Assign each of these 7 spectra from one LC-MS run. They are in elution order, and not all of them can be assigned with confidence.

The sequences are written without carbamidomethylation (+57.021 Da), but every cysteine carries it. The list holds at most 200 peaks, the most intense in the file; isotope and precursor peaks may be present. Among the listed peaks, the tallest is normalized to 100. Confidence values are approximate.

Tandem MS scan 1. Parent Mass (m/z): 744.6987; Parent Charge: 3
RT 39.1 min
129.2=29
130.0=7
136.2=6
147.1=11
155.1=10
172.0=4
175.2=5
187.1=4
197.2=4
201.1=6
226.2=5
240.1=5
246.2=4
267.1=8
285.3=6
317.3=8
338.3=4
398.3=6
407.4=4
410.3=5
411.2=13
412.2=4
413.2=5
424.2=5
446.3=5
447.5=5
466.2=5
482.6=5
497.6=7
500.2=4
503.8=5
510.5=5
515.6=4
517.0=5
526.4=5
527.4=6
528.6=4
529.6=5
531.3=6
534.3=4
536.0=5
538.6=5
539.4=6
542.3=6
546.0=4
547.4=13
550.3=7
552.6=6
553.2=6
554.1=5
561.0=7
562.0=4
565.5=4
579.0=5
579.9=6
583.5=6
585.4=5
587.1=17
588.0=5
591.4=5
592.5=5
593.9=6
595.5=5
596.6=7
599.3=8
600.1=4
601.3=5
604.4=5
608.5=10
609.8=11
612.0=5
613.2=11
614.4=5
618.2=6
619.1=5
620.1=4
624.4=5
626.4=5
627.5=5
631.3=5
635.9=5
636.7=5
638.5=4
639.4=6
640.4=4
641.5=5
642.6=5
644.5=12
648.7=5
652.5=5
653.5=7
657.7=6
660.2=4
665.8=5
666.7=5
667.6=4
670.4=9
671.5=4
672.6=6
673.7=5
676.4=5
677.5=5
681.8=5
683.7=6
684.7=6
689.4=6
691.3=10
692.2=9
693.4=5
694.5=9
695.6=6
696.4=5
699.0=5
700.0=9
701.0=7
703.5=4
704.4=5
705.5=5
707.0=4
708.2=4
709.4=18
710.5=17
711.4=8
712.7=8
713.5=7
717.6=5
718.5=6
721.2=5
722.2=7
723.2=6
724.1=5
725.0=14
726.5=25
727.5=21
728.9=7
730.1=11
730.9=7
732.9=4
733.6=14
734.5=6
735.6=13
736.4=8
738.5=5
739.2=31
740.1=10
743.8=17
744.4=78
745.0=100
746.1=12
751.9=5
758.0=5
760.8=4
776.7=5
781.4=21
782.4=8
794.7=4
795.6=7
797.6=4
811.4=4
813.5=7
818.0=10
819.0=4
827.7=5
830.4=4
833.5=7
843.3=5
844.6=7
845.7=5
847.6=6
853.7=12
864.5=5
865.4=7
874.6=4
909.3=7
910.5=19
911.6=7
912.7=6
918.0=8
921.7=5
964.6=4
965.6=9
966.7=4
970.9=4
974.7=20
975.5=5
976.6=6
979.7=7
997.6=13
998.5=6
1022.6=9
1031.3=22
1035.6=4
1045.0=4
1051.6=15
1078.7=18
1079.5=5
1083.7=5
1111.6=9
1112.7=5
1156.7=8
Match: [Carbamyl]-KLLEAHEEQNSEAYTEAVK (75%) or K[Carbamyl]LLEAHEEQNSEAYTEAVK (10%)
Assigned peaks (first sequence):
129.2	y1-H2O
136.2	Imm-Y
147.1	y1
246.2	y2
285.3	b2
317.3	y3
398.3	b3
446.3	y4
527.4	b4
547.4	y5
710.5	y6
711.4	y6+i
726.5	b12(2+)
735.6	b6
781.4	y7
782.4	y7+i
818.0	y14(2+)
853.7	y15(2+)
864.5	b7
910.5	y8
911.6	y8+i
918.0	y16(2+)
965.6	y17-H2O(2+) or a8
974.7	y17(2+)
997.6	y9
998.5	y9+i
1031.3	y18(2+)
1111.6	y10
1112.7	y10+i

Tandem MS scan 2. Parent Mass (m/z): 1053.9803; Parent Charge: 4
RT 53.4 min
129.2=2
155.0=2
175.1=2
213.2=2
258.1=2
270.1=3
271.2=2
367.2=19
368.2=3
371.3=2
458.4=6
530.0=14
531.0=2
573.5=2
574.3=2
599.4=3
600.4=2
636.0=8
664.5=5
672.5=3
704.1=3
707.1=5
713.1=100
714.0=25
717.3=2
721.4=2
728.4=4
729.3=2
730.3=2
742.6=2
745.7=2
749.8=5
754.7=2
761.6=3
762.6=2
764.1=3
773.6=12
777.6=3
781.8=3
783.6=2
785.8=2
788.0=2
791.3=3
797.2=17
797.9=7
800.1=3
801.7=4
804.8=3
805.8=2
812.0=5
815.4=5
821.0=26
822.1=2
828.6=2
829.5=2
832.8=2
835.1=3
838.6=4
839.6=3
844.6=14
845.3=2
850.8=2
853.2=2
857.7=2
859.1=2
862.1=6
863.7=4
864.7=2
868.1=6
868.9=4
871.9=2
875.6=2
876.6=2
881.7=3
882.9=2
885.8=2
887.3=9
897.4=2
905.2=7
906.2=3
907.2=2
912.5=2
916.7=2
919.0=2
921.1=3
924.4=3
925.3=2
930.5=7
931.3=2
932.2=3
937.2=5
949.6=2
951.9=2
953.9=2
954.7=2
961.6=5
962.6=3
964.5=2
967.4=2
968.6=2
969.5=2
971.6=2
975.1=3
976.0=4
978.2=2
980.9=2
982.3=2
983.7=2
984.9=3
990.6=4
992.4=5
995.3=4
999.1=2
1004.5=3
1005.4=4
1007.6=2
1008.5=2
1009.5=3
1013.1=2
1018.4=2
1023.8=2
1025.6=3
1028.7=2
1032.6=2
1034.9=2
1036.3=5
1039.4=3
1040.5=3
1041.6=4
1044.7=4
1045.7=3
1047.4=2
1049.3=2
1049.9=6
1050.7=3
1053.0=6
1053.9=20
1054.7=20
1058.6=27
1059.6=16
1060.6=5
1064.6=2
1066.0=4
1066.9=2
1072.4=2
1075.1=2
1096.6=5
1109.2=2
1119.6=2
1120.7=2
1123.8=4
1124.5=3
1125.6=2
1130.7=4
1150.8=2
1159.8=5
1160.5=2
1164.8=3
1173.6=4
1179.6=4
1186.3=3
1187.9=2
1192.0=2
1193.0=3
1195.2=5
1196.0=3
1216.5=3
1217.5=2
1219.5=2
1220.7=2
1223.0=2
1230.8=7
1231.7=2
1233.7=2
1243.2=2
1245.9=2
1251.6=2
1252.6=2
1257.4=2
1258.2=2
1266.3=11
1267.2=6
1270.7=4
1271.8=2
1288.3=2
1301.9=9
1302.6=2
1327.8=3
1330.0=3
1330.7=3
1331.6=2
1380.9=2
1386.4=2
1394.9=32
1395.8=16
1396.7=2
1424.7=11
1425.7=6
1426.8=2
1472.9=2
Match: RVDIDEFDEN[Deamidated]KFVDEHEEAAAAAGEPGPDPCEVDGLLR (65%) or RVDIDEFDENKFVDEHEEAAAAAGEPGPDPCEVDGLLR via the M+1 peak (10%)
Assigned peaks (first sequence):
175.1	y1
371.3	b3
458.4	y4
530.0	y9(2+)
599.4	b5
636.0	y11(2+)
672.5	y6
713.1	y13(2+)
728.4	b6
729.3	b6+i
821.0	b21(3+)
875.6	b7
961.6	y8
962.6	y8+i
990.6	b8
1058.6	y9
1059.6	y9+i
1119.6	b9
1120.7	b9+i
1173.6	y10
1270.7	y11
1271.8	y11+i
1301.9	b23(2+)
1327.8	y12
1394.9	b25(2+)
1424.7	y13
1425.7	y13+i

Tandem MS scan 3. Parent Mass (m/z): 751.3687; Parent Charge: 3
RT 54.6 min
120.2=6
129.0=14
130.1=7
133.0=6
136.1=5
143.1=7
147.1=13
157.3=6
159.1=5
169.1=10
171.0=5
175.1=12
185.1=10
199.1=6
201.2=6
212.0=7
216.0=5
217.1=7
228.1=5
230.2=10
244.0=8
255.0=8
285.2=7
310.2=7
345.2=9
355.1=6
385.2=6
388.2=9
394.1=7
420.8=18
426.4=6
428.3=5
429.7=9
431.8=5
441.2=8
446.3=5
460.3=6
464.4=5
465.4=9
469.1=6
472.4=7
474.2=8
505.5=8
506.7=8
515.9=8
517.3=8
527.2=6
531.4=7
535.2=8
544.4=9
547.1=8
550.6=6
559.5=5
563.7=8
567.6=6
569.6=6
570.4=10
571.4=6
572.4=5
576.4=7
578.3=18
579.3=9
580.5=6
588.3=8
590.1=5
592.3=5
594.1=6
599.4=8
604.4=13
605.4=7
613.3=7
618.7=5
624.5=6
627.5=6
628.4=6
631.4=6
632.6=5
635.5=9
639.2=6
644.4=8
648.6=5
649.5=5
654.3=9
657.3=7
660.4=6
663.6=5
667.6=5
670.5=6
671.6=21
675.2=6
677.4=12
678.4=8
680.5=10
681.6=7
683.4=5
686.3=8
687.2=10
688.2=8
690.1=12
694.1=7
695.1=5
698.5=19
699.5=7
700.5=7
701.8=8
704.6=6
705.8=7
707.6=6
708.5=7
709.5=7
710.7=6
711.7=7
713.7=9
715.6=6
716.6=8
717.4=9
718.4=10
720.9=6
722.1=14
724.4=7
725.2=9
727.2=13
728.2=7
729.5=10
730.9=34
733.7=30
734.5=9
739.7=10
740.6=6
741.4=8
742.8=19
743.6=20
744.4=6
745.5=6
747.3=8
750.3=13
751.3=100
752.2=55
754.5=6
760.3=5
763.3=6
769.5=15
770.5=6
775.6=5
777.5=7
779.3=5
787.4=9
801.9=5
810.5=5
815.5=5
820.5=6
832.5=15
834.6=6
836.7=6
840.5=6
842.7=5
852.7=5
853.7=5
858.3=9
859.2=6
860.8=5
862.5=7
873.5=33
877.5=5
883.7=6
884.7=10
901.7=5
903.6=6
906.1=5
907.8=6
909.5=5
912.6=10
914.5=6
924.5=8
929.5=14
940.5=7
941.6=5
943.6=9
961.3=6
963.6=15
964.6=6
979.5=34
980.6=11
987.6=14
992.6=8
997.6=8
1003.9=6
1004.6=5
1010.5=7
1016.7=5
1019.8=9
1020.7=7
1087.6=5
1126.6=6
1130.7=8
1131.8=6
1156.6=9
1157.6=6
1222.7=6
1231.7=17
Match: unknown

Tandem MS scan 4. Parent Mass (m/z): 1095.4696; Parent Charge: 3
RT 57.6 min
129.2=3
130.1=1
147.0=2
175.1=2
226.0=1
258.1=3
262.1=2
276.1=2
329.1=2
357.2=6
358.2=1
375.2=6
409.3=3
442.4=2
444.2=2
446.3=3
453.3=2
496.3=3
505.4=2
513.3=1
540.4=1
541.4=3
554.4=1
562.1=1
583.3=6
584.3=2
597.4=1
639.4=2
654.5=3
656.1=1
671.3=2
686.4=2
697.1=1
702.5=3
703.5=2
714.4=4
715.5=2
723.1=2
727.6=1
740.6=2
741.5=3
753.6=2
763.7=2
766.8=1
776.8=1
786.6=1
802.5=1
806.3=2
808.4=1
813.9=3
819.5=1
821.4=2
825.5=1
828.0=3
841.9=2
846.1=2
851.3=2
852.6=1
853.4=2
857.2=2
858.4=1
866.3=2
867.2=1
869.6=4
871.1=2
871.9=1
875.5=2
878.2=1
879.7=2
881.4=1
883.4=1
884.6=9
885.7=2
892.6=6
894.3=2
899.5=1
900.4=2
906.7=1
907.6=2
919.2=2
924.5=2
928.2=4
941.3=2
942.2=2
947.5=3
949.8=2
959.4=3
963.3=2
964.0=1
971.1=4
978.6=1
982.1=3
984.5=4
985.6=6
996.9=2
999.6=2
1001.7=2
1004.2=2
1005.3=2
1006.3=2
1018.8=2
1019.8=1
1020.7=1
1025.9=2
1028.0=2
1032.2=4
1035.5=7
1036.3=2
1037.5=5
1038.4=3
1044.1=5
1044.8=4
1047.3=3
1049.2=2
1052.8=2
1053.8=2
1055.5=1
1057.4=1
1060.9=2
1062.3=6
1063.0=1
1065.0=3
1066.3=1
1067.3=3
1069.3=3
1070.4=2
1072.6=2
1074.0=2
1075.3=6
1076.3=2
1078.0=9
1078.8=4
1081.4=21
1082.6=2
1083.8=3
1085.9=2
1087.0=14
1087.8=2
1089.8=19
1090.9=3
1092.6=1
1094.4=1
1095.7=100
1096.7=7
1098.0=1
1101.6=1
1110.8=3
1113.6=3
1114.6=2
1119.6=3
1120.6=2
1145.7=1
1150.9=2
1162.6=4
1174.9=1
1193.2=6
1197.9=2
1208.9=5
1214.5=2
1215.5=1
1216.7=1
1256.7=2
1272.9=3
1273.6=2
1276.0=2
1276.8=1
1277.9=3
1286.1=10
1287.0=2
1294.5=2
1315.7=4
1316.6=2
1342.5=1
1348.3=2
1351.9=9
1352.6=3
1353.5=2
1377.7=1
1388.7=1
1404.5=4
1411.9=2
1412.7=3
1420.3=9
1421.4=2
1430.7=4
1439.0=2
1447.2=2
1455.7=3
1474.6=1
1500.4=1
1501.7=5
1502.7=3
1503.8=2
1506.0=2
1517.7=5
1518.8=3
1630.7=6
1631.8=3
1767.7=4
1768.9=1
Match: [Carbamyl]-MTVAHMWFDNQIHEADTTEDQSGTSFDK (70%)
Assigned peaks:
175.1	b1
258.1	b2-H2O
262.1	y2
276.1	b2
357.2	b3-H2O
358.2	b3-H2O+i
375.2	b3
409.3	y3
446.3	b4
496.3	y4
583.3	b5
584.3	b5+i
597.4	y5
714.4	b6
715.5	b6+i
741.5	y7
828.0	b13(2+)
884.6	y16(2+)
892.6	b14(2+)
900.4	b7
928.2	b15(2+)
984.5	y9
985.6	b16(2+)
1035.5	b17(2+)
1062.3	y19(2+)
1089.8	parent-H2O(3+)
1113.6	y10
1114.6	y10+i
1119.6	y20(2+)
1162.6	b9
1193.2	y21(2+)
1214.5	y11
1215.5	y11+i
1286.1	y22(2+)
1315.7	y12
1316.6	y12+i
1351.9	y23(2+)
1420.3	y24(2+)
1430.7	y13
1455.7	y25(2+)
1501.7	y14
1502.7	y14+i
1517.7	b12
1518.8	b12+i
1630.7	y15
1631.8	y15+i
1767.7	y16
1768.9	y16+i

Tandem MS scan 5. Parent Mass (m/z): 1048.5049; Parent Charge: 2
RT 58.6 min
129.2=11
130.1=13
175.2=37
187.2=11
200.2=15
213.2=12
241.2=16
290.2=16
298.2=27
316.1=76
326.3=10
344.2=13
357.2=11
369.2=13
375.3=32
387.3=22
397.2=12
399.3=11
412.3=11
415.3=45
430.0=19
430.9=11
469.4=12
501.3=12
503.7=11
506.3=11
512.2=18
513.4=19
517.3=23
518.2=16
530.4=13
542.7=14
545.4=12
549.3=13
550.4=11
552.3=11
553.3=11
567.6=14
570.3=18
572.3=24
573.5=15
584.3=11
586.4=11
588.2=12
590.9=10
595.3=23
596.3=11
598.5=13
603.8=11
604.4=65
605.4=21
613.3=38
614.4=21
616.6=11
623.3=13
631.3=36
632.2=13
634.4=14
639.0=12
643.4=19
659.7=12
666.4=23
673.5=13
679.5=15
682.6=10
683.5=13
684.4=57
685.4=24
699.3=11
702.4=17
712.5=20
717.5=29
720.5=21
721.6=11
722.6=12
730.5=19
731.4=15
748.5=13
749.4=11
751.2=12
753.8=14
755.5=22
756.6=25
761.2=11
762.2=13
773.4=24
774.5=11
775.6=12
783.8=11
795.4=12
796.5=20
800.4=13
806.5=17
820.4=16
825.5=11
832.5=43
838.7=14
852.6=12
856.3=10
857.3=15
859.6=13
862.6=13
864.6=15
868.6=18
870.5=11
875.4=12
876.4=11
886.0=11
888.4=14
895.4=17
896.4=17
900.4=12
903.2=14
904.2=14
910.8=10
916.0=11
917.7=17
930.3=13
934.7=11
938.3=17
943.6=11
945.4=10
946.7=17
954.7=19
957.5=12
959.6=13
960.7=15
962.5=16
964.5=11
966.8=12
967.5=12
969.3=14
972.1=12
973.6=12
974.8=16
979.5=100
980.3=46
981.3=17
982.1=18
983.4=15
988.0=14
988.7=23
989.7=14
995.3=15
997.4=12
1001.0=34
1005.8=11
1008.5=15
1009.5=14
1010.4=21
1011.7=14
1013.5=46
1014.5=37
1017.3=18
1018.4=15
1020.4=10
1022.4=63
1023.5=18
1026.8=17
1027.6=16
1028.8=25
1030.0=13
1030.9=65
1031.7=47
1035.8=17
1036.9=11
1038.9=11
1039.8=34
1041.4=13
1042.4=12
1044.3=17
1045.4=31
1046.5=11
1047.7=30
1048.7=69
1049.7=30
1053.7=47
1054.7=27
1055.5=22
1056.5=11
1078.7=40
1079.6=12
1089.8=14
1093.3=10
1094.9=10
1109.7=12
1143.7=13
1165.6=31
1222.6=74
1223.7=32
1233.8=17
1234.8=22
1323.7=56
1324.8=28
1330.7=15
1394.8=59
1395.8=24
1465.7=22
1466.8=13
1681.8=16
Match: [Carbamyl]-GTGGVDTAATGSVFDISNLDR (25%)
Assigned peaks:
175.2	y1
241.2	b3-H2O
290.2	y2
298.2	b4-H2O
316.1	b4
387.3	a5
397.2	b5-H2O
415.3	b5
512.2	b6-H2O
517.3	y4
586.4	y5-H2O
604.4	y5
605.4	y5+i
613.3	b7-H2O
631.3	b7
632.2	b7+i
684.4	b8-H2O
685.4	b8-H2O+i
702.4	b8
717.5	y6
773.4	b9
774.5	b9+i
832.5	y7
962.5	y8-NH3
979.5	y8
1039.8	parent-H2O(2+)
1078.7	y9
1079.6	y9+i
1165.6	y10
1222.6	y11
1223.7	y11+i
1323.7	y12
1324.8	y12+i
1394.8	y13
1395.8	y13+i
1465.7	y14
1466.8	y14+i
1681.8	y16

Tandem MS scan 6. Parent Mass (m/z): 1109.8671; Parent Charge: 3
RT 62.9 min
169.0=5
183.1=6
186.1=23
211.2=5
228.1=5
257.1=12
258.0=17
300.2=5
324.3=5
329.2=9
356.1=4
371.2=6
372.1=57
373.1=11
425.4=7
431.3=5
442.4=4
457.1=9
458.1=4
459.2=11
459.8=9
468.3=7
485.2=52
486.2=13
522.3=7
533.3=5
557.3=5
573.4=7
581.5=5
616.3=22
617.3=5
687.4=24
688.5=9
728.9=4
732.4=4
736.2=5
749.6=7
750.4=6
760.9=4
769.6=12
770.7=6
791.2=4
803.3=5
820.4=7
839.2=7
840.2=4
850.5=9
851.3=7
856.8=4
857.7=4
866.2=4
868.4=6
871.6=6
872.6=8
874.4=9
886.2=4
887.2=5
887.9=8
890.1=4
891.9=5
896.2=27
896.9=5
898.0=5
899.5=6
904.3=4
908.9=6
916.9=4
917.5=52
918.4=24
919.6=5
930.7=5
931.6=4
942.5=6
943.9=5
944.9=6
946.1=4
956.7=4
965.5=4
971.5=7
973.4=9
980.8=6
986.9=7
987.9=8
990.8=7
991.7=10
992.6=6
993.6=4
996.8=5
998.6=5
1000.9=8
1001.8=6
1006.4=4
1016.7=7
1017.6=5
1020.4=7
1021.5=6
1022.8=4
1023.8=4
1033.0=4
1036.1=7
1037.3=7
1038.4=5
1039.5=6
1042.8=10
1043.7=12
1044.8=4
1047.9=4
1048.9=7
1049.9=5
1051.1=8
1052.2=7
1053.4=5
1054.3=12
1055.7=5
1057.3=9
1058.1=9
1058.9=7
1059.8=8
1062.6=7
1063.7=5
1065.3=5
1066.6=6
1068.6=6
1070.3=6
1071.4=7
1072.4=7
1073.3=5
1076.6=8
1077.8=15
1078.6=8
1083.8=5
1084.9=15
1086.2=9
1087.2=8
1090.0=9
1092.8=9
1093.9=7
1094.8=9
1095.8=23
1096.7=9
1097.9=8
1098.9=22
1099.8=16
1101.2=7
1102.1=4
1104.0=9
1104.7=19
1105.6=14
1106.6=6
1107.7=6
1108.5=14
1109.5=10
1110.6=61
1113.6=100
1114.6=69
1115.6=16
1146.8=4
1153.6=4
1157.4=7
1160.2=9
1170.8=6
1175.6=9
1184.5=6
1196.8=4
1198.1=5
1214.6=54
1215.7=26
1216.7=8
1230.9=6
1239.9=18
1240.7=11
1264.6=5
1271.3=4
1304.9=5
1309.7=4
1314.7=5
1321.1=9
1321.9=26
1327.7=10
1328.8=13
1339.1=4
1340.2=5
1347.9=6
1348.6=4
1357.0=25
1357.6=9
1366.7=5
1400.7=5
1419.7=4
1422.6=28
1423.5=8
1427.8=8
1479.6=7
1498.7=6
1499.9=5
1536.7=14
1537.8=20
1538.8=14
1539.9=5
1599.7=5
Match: [Carbamyl]-AAADLMAYCEAHAKEDPLLTPVPASENPFR (85%)
Modifications: carbamylation on the N-terminus
Molecular formula: C145H223N39O47S2
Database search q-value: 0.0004
Assigned peaks:
186.1	b2
257.1	b3
372.1	b4
373.1	b4+i
485.2	b5
486.2	b5+i
533.3	y4
616.3	b6
617.3	b6+i
687.4	b7
688.5	b7+i
769.6	y14(2+)
820.4	y7
850.5	b8
896.2	b16(2+)
917.5	y8
918.4	y8+i
1086.2	y20-H2O(2+)
1104.0	parent-H2O(3+)
1113.6	y10
1114.6	y10+i
1214.6	y11
1215.7	y11+i
1239.9	y22(2+)
1309.7	y12-H2O
1321.1	y23(2+)
1327.7	y12
1357.0	y24(2+)
1536.7	y27(2+)
1537.8	y14
1538.8	y14+i

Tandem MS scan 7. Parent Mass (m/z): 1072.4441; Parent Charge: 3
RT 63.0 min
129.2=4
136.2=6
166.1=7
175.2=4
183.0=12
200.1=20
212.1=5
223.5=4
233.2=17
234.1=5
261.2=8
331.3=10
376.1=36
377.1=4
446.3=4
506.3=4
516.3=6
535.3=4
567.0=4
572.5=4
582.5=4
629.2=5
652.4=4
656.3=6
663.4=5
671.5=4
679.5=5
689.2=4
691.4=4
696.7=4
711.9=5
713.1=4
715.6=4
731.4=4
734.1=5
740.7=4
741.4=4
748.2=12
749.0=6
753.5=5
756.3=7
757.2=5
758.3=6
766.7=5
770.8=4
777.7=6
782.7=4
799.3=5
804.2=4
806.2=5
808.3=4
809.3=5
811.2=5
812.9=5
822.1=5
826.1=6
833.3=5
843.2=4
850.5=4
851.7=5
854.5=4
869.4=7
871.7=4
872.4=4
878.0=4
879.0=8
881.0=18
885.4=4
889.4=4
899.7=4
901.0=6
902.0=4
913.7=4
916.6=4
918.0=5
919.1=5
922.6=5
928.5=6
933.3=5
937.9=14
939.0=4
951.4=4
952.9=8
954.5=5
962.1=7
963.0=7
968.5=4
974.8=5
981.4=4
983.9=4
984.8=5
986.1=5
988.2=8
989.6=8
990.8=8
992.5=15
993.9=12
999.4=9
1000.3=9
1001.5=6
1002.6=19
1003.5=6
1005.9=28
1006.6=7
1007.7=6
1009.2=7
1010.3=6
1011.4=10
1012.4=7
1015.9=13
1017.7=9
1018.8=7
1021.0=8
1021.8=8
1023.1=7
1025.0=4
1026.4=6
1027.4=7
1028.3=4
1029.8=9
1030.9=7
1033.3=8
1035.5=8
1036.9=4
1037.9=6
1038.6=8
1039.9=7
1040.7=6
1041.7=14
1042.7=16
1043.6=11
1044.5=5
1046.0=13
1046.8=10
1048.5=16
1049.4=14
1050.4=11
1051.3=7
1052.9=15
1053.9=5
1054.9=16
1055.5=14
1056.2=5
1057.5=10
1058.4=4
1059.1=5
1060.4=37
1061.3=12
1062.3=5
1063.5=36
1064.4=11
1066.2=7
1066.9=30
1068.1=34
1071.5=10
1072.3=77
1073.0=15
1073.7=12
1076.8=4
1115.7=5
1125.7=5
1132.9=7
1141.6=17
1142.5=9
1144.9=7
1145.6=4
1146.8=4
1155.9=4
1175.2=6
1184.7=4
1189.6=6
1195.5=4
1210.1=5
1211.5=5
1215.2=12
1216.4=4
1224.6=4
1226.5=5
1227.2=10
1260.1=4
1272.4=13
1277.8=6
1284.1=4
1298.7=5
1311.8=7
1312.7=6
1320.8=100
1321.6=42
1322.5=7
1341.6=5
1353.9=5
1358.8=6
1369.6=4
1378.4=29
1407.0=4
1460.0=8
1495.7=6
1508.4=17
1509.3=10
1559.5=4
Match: AQPYDPN[Deamidated]FYDETYDYGGFTMMFDDRR (65%) or AQPYDPNFYDETYDYGGFTMMFDDRR via the M+1 peak (15%)
Assigned peaks (first sequence):
175.2	y1
183.0	b2-NH3
200.1	b2
331.3	y2
446.3	y3
937.9	y15(2+)
999.4	b17(2+)
1002.6	y16(2+)
1060.4	y17(2+)
1141.6	y18(2+)
1215.2	y19(2+)
1272.4	y20(2+)
1320.8	y21(2+)
1341.6	b11
1378.4	y22(2+)
1495.7	y12
1508.4	y24(2+)

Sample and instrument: Species sampled: Mus musculus. The sample was digested using trypsin. MS instrument: Orbitrap Fusion ETD | fragmentation: HCD. MS2 resolution: low (0.5 m/z tolerance).